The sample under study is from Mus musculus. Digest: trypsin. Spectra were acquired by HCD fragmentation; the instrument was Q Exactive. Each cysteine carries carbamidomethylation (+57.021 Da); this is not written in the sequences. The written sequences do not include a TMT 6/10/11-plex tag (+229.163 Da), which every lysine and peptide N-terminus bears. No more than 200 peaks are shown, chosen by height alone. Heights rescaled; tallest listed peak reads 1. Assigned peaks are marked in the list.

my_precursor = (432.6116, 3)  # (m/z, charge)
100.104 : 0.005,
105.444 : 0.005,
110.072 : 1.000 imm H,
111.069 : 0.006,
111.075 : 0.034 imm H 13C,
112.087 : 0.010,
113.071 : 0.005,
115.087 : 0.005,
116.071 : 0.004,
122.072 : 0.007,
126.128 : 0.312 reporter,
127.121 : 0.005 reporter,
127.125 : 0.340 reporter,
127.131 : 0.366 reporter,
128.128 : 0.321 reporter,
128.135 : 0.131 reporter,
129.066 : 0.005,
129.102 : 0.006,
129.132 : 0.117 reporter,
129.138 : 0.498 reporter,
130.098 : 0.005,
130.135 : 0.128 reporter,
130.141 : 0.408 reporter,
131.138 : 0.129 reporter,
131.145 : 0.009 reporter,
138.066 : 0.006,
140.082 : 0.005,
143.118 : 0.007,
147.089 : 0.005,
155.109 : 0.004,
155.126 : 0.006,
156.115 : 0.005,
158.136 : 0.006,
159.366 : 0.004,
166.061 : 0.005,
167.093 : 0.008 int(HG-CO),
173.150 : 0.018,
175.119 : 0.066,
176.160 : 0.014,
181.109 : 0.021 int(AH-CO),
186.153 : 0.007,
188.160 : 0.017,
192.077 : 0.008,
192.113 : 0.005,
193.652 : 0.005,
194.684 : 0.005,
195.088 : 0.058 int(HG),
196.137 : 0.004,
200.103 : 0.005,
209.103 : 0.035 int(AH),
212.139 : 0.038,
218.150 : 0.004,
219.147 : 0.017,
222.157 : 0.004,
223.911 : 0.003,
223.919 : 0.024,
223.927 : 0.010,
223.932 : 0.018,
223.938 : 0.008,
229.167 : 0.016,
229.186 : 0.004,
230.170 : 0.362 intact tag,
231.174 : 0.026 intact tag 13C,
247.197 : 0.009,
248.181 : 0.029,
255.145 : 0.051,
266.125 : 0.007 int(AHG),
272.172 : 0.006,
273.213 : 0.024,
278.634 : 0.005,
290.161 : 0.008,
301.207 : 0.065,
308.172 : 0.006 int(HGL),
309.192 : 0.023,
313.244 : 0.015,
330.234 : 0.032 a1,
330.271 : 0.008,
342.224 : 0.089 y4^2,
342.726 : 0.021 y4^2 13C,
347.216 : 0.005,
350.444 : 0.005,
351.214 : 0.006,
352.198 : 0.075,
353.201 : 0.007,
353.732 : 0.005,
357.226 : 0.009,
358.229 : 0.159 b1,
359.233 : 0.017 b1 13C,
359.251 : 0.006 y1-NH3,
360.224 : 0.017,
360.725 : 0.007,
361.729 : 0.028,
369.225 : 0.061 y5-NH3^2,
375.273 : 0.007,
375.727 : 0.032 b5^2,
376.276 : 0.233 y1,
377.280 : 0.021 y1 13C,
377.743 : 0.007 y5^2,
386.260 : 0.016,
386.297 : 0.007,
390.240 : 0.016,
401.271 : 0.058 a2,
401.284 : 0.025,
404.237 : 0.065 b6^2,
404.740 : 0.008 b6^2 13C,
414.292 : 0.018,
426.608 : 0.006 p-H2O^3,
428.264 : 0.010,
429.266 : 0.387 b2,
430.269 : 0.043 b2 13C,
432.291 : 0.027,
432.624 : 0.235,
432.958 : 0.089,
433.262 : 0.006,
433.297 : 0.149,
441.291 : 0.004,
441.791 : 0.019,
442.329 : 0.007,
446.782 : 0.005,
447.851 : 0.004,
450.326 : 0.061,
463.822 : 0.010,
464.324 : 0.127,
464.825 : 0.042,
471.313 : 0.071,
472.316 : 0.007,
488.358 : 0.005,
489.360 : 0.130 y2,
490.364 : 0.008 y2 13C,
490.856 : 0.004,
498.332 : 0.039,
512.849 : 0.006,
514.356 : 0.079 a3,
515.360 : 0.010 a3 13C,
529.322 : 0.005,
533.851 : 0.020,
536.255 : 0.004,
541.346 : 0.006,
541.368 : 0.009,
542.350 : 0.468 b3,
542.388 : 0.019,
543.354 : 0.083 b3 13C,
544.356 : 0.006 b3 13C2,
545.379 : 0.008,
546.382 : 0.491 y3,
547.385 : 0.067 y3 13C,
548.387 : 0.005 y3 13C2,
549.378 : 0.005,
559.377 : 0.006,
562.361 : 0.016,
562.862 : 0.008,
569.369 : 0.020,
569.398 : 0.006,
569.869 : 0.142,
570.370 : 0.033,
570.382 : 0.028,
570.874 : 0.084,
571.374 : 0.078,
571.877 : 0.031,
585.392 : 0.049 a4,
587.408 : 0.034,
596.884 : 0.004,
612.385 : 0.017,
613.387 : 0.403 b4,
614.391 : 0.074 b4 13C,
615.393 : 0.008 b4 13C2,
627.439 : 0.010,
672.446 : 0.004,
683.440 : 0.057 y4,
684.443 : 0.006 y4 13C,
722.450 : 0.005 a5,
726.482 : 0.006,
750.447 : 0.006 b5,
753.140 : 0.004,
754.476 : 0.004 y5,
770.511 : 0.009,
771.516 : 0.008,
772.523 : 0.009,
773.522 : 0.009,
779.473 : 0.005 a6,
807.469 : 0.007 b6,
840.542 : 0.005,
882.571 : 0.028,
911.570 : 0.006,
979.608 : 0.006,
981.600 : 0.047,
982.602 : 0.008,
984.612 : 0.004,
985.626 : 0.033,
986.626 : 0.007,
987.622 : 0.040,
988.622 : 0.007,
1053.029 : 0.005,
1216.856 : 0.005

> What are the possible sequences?
QALAHGLK, probability 0.99
Probably mixed in: AIGVKPPR, 3+, precursor 432.62. Ions: y1 175.119, y2 272.172, b2 414.292, b3 471.313, b4 570.382, y4 726.482, y6 882.571